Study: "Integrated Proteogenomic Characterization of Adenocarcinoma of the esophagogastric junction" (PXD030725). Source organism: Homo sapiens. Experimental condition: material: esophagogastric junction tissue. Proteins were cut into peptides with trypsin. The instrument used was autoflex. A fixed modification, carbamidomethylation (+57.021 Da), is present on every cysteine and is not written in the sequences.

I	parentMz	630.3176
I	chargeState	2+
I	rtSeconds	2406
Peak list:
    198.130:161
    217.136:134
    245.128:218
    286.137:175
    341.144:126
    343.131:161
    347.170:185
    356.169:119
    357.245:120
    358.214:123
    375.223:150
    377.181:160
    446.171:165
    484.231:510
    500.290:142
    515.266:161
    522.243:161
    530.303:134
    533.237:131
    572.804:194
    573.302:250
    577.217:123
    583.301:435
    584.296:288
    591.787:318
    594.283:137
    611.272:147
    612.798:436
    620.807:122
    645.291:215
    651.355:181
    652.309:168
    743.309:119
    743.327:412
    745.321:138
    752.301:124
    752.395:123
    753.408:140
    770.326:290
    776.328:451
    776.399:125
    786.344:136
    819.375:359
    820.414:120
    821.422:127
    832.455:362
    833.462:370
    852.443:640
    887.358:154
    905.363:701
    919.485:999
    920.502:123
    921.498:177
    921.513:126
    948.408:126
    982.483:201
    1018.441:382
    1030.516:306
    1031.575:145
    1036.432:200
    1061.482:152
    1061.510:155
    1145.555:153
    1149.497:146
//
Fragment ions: 832.455: y7, 919.485: y8 +S, 572.804: y10²⁺ +PQ, 341.144: b3 +DPQ, 770.326: b7, 1030.516: y9-NH3, 515.266: y9-H2O²⁺, 573.302: y10²⁺+i, 833.462: y7+i
Interpretation: DPQSNDIMLVK
Confidence: leaning, 65%
Not ruled out: anything else (doubtful, 35%)
Precursor neutral mass: 1258.621 Da